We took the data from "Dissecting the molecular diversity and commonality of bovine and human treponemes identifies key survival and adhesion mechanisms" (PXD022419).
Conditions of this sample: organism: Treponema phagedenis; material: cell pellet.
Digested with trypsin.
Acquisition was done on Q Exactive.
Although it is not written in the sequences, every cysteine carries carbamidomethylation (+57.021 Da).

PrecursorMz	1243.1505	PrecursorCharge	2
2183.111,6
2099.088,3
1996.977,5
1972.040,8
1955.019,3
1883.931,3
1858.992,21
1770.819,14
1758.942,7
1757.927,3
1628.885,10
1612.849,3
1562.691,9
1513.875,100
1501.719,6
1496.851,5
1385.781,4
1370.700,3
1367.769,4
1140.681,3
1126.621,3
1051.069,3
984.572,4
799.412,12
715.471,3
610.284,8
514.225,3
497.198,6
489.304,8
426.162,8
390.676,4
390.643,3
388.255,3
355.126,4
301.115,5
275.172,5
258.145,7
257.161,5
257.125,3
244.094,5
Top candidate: AANEGALTEDPYLRPGDIITIQK [0.99]
PTMs: none
Chemical formula: C109H177N29O37
Calculated mass: 2484.2860 Da
Cleavages seen: 13 of 22
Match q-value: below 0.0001
Neutral mass: 2484.286 Da
Fragment matches:
275.172: y2 +QK
388.255: y3 +I
489.304: y4 +T
715.471: y6 +II
984.572: y9 +PGD
1140.681: y10 +R
1513.875: y13 +PYL
1628.885: y14 +D
1757.927: y15 +E
1858.992: y16 +T
257.125: b3 +AAN
514.225: b6 +EGA
1501.719: b14
1770.819: b17 +PGD
1883.931: b18 +I
1996.977: b19 +I
257.161: y2-H2O
258.145: y2-NH3
1496.851: y13-NH3
426.162: b5-NH3
497.198: b6-NH3
610.284: b7-NH3
244.094: NE internal
301.115: NEG internal